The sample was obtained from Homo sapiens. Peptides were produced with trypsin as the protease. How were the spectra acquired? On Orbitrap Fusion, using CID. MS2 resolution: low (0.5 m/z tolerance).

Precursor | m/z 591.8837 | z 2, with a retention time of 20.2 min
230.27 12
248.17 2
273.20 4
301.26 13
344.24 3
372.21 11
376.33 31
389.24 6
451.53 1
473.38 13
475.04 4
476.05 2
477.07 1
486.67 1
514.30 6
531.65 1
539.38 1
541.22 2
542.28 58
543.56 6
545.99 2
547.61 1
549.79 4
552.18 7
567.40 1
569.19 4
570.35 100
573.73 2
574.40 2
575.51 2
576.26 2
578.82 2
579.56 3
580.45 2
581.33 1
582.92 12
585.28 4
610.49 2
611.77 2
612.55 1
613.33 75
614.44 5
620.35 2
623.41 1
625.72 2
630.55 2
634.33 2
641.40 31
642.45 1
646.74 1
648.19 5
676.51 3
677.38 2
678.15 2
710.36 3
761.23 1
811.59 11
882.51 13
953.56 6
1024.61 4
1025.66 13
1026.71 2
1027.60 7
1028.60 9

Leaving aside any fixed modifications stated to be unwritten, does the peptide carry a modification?
Yes (a TMT 6/10/11-plex tag on the N-terminus, acetylation on K3 and a TMT 6/10/11-plex tag on K7).

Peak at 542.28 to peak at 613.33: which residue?
Subtraction gives 71.05, which matches the residue mass of alanine (A) (71.04).

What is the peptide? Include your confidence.
[+229.1629]-AAK[+42.0106]APPK[+229.1629], 0.99

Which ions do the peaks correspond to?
{"a1": 273.20, "b1": 301.26, "a2": 344.24, "b2": 372.21, "y1": 376.33, "y2": 473.38, "a3": 514.30, "b3": 542.28, "y3": 570.35, "parent-H2O(2+)": 582.92, "a4": 585.28, "b4": 613.33, "b4 isotope": 614.44, "y4": 641.40, "y4 isotope": 642.45, "b5": 710.36, "y5": 811.59, "y6": 882.51}

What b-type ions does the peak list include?
b1, b2, b3, b4 and b5.